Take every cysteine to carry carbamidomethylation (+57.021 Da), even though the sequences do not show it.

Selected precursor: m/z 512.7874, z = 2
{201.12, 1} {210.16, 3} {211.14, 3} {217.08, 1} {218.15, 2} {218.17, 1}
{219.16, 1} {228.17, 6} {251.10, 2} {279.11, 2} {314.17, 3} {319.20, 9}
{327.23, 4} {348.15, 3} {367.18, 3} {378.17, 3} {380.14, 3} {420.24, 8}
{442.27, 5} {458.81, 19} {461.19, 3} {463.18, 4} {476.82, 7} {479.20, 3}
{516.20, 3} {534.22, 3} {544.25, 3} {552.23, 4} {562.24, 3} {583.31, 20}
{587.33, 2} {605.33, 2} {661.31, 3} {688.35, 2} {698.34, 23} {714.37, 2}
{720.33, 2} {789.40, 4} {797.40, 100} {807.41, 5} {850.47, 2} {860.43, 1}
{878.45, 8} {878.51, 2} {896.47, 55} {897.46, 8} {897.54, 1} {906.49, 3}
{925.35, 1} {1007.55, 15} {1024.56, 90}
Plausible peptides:
  KVVDYTTAK 99%
Chemical formula: C46H77N11O15; Calculated monoisotopic mass: 1023.5601 Da; Matched intensity: 74%; Precursor neutral mass: 1023.560 Da; Residues the ladder does not order: none
Peak labels: 201.12 (y2-NH3), 210.16 (b2-H2O), 218.15 (y2), 228.17 (b2), 314.17 (int(VVD)), 319.20 (y3), 327.23 (b3), 378.17 (int(VDY)), 420.24 (y4), 442.27 (b4), 583.31 (y5), 587.33 (b5-H2O), 605.33 (b5), 698.34 (y6), 789.40 (b7-H2O), 797.40 (y7), 850.47 (a8), 878.45 (b8), 896.47 (y8), 1024.56 (precursor)

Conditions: The sample was taken from Oncorhynchus mykiss. Rainbow trout were bath-exposed to Yersinia ruckeri biotype 1 (CSF007-82) or biotype 2 (A7959-11), or mock-exposed to sterile broth, and the posterior intestinal mucosa was sampled to profile proteome changes. Pools of three fish form three biological replicates per group; these runs are the information-dependent acquisition runs at 3 days post exposure. Experimental condition: material: posterior intestinal mucosa; treatment: Yersinia ruckeri biotype 2 (A7959-11) bath exposure; time: 3 days post exposure; extract: FASP tryptic digest. Digestion was done with trypsin. Recorded on TripleTOF 5600.